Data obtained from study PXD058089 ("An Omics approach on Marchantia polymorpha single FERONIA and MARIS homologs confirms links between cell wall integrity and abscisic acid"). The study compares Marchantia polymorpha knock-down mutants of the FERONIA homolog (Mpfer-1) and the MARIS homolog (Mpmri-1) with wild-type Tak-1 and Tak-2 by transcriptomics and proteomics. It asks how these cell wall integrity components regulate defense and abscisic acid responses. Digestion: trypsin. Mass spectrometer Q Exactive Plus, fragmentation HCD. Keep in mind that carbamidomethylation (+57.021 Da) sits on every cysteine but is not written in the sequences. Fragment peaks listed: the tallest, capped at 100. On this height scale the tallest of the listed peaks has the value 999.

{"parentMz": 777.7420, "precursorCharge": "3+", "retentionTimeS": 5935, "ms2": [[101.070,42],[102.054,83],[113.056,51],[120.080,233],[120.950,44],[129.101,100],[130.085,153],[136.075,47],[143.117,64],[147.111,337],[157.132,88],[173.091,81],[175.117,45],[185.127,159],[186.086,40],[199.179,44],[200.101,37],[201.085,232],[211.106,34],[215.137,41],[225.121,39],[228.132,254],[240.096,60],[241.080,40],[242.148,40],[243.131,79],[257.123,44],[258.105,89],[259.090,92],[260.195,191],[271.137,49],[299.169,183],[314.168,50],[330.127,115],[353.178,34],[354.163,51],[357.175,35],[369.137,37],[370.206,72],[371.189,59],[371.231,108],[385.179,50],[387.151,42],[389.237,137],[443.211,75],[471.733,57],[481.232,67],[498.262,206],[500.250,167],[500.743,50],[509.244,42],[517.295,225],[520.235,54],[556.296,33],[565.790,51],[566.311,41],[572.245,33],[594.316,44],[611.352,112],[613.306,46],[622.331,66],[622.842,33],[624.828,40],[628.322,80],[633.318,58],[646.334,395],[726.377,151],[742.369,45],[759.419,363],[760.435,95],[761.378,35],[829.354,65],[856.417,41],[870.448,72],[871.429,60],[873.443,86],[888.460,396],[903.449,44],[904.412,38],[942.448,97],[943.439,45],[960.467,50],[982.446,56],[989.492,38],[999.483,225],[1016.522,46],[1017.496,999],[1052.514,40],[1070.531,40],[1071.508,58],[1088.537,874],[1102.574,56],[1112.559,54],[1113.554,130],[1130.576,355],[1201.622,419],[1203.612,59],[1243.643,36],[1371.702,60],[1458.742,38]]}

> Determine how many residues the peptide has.
A total of 21 residues.

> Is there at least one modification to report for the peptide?
No modification to report.

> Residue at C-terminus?
Lysine (K).

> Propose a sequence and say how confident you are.
INAAQLDFSGIIAEELEQELK 0.99

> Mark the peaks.
1017.50 b10; 1088.54 y9; 1201.62 y10; 888.46 y7; 646.33 y5; 759.42 y6; 1130.58 b11; 147.11 y1; 228.13 b2; 120.08 imm(F); 201.09 internal AE; 517.30 y4; 999.48 b10-H2O; 498.26 b5; 260.20 y2; 299.17 b3; 500.25 y8-H2O^2; 185.13 internal IA; 130.09 y1-NH3; 726.38 b7; 389.24 y3; 1113.55 b11-NH3; 330.13 internal AEE; 611.35 b6; 129.10 y1-H2O; 259.09 internal EE; 258.11 internal EQ; 157.13 internal IA-CO; 873.44 b8; 102.05 imm(E); 173.09 internal AE-CO; 628.32 y5-H2O; 243.13 internal EL; 443.21 internal IAEE; 370.21 b4; 870.45 y7-H2O; 481.23 b5-NH3; 871.43 y7-NH3; 240.10 internal EQ-H2O; 371.19 internal LEQ; 1071.51 y9-NH3; 1102.57 a11; 1112.56 b11-H2O; 960.47 b9; 314.17 internal IAE; 500.74 y8-NH3^2; 385.18 internal NAAQ; 271.14 internal AAQ; 943.44 b9-NH3; 594.32 b6-NH3; 257.12 internal NAA; 387.15 internal EQE; 101.07 imm(Q); 856.42 b8-NH3; 215.14 internal EL-CO; 241.08 internal EE-H2O; 186.09 internal NA; 242.15 internal QL; 1070.53 y9-H2O; 225.12 internal EL-H2O; 989.49 a10; 369.14 internal EQE-H2O; 200.10 internal AQ; 357.18 internal QLD; 211.11 b2-NH3; 353.18 b4-NH3

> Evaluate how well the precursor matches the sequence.
Error +1.5 ppm vs. calculated m/z 777.7408.

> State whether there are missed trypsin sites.
Missed cleavages: none.